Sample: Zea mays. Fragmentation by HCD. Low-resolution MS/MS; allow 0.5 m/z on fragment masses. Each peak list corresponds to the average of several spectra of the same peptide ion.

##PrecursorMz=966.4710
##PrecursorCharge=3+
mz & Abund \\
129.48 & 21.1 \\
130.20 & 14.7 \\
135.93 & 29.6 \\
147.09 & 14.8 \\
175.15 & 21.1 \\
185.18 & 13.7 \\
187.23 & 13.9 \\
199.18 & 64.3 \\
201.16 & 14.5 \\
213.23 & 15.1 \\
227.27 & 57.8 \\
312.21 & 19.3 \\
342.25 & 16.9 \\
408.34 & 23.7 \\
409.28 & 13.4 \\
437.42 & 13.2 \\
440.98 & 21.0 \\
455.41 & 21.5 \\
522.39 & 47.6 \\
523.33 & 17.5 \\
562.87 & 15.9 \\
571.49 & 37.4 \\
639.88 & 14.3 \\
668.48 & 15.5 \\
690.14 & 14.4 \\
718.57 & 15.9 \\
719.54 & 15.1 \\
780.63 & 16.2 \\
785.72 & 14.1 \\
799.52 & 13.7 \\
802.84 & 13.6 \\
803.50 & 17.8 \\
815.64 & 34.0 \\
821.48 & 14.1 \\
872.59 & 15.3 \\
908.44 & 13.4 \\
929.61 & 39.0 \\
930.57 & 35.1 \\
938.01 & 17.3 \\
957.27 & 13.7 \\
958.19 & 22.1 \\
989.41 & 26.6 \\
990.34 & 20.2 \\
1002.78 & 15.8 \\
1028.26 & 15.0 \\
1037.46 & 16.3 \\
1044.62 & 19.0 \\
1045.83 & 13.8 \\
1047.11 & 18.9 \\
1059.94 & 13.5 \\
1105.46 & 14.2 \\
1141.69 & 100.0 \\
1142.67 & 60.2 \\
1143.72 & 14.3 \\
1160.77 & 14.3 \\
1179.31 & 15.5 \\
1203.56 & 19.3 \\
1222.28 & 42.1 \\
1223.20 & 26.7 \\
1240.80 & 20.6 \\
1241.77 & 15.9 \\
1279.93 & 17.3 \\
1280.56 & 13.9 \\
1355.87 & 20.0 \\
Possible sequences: {"LLLDPDLDC[Carbamidomethyl]SDADVDVPDGGPPVPIHR": "99%"}
Modified residues: carbamidomethylation on C9
Molecular formula: C125H197N33O44S
Share of listed intensity explained: 49%
Cleavages seen: 18 of 26
Order not shown by the fragments: P5-L7, C9-A12, D13-V14, P22-V23
Peaks accounted for: 175.15 = y1; 199.18 = a2; 213.23 = y3++; 227.27 = b2; 312.21 = y2; 408.34 = y3-NH3 or y7++; 455.41 = b4; 522.39 = y4; 523.33 = y4 iso1; 571.49 = y11++; 668.48 = y19+++; 718.57 = y6; 780.63 = b7; 785.72 = y15++; 815.64 = y7; 872.59 = y8; 929.61 = y9; 1044.62 = y10; 1141.69 = y11; 1222.28 = y23++; 1240.80 = y12; 1241.77 = y12 iso1; 1279.93 = y24++; 1355.87 = y13